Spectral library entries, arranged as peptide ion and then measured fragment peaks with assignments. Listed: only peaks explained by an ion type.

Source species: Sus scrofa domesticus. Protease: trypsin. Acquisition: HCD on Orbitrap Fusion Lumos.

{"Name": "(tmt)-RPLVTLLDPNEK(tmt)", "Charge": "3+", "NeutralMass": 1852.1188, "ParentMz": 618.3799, "mz": [230.170, 376.276, 386.272, 389.761, 398.766, 455.309, 505.319, 569.367, 579.382, 678.451, 716.415, 796.525, 881.614, 909.609, 1137.720], "intensity": [999, 809, 93, 97, 213, 156, 205, 212, 134, 106, 612, 135, 138, 118, 136], "ann": ["whole tag", "y1", "b1", "b5-H2O 2+", "b5 2+", "b6 2+", "y2", "b8 2+", "b3-NH3", "b4-NH3", "y4", "b5", "a6", "b6", "b8"]}
Probability correct: 0.99

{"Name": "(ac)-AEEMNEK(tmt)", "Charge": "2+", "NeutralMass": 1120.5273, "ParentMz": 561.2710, "mz": [114.055, 230.170, 231.097, 241.082, 243.097, 259.092, 372.140, 376.276, 487.308, 505.318, 602.334, 619.361, 733.375, 750.401, 879.443], "intensity": [281, 992, 140, 491, 501, 571, 130, 999, 251, 562, 316, 879, 115, 335, 72], "ann": ["b1", "whole tag", "internal-EE-CO", "internal-EE-H2O", "b2", "internal-EE", "b3", "y1", "y2-H2O", "y2", "y3-NH3", "y3", "y4-NH3", "y4", "y5"]}
Probability correct: 0.99

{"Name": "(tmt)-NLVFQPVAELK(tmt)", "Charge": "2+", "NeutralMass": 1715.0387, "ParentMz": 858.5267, "mz": [120.081, 169.133, 197.128, 230.170, 268.165, 276.134, 316.218, 344.213, 376.275, 397.208, 429.302, 457.297, 489.359, 528.370, 556.365, 618.402, 675.438, 689.438, 703.433, 803.497, 831.492, 885.560, 886.562], "intensity": [96, 87, 69, 999, 84, 115, 123, 781, 467, 94, 421, 820, 255, 143, 646, 131, 76, 165, 260, 72, 202, 280, 281], "ann": ["Imm-F", "internal-PV-CO", "internal-PV", "whole tag", "internal-PVA", "internal-FQ", "a1", "b1", "y1", "internal-PVAE", "a2", "b2", "y2", "a3", "b3", "y3", "a4", "y4", "b4", "a5", "b5", "y6", "y6 isotope"]}
Probability correct: 0.99